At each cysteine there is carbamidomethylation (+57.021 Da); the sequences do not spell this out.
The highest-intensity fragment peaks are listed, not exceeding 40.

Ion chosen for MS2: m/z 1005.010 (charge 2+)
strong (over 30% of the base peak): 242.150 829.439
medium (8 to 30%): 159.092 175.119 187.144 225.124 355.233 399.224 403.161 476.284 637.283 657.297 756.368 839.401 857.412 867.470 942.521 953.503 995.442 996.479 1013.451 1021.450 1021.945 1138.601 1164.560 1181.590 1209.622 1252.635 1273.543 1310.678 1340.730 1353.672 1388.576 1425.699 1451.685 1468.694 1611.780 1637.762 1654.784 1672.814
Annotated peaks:
* 175.12 = y1
* 476.28 = y4
* 867.47 = y7
* 1181.59 = y10
* 1252.64 = y11
* 1353.67 = y12
* 1468.69 = y13
* 1654.78 = y14
* 242.15 = b2
* 355.23 = b3
* 1164.56 = y10-NH3
* 1451.69 = y13-NH3
* 1637.76 = y14-NH3
* 225.12 = b2-NH3
* 403.16 = internal WDT
* 159.09 = Imm-W
ID: LQIWDTAGQESFR(+0.98)SITR
How sure: medium
Also possible: LQIWDTAGQ(+0.98)ESFRSITR - very low
The peaks do not settle the modification site.

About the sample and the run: The sample was obtained from Homo sapiens. Conditions of this sample: material: colon mucosa biopsy (sigmoid); clinical group: ulcerative colitis (non-inflamed tissue); method: nanoLC C18, Q Exactive Plus, positive DDA, label-free. Digestion: trypsin. Peptides were fragmented with HCD.